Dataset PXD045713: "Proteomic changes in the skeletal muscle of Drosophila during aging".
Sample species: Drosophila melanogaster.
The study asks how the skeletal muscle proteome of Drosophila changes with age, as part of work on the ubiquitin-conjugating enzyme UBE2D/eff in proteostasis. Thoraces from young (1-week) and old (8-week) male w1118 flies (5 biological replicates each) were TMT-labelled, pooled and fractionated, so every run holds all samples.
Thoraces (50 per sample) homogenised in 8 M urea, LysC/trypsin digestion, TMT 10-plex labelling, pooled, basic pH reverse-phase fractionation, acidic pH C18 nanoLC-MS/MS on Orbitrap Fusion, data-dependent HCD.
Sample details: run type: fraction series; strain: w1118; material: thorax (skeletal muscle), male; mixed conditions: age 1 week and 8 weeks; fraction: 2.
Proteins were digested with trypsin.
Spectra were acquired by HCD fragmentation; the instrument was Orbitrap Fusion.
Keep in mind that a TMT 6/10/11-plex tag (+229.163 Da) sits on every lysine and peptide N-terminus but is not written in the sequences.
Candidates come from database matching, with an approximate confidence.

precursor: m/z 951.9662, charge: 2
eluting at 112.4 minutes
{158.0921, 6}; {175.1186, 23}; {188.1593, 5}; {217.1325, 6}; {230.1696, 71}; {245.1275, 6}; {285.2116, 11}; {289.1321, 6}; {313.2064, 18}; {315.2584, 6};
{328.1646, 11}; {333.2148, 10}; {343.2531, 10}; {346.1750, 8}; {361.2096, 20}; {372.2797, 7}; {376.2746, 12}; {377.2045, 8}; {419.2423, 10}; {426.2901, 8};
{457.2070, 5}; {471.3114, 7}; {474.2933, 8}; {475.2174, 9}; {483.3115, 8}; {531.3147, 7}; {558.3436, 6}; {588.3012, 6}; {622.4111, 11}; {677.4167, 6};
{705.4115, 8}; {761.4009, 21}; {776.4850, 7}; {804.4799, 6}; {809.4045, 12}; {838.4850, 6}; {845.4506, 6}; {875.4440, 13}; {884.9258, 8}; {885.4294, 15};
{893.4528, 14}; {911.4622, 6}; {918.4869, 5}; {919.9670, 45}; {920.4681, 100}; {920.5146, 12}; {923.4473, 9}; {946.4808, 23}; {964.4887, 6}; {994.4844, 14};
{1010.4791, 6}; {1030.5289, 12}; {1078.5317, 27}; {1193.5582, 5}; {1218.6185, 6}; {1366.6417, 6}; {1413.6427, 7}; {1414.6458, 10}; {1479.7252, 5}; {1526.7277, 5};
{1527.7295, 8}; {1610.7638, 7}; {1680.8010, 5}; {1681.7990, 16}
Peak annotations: 175.1186 [y1], 419.2423 [y3], 893.4528 [y7], 964.4887 [y8], 1078.5317 [y9], 1193.5582 [y10], 1413.6427 [y12], 1526.7277 [y13], 377.2045 [b1], 1010.4791 [b7], 158.0921 [y1-17], 289.1321 [y2-17], 875.4440 [y7-18], 946.4808 [y8-18], 426.2901 [b2-64], 483.3115 [b3-64], 761.4009 [b5-64], 919.9670 [precursor-64^2], 328.1646 [int PFT-18], 346.1750 [int PFT], 475.2174 [int PFTE], 588.3012 [int PFTEL], 230.1696 [intact tag], 1414.6458 [y12 iso1], 1527.7295 [y13 iso1]
Proposed peptide: M(ox)LGYDNAPFTELMR (confidence 0.99)
Mods: oxidation on M1; Share of listed intensity explained: 46%; Cleavages seen: 8 of 13; Observed mass: 1901.918 Da